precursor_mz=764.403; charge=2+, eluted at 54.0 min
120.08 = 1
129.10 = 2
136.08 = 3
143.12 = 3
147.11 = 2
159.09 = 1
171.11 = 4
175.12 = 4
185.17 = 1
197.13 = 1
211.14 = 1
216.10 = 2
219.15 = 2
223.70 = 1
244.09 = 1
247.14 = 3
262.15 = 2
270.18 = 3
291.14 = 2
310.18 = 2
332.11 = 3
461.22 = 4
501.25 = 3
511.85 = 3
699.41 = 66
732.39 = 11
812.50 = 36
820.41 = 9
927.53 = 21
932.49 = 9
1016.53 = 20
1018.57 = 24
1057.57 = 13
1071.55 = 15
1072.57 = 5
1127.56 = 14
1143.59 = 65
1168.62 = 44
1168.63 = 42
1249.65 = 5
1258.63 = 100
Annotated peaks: y1 at 175.12; y2 at 262.15; y6 at 699.41; y7 at 812.50; y8 at 927.53; y11 at 1258.63; b2 at 171.11; b3 at 270.18; a2 at 143.12; LP internal at 211.14; DSE internal at 332.11
Peptide call: GIVDSEDLPLNISR
Confidence in the match: near certain
Modifications: none; Share of listed intensity explained: 44%; Source protein: Histidine kinase/HSP90-like ATPase domain-containing protein (CHLRE_09g386750v5, A8J1U1); Species: Chlamydomonas reinhardtii; Measured neutral mass: 1526.791 Da

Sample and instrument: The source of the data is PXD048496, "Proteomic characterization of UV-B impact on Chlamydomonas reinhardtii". Sample source (organism): Chlamydomonas reinhardtii. Recorded for this sample: material: cells, membrane-enriched pellet; treatment: UV-B; time: 16 h; medium: High Salt Medium. Proteolysis: trypsin. Instrument of acquisition: Q Exactive HF.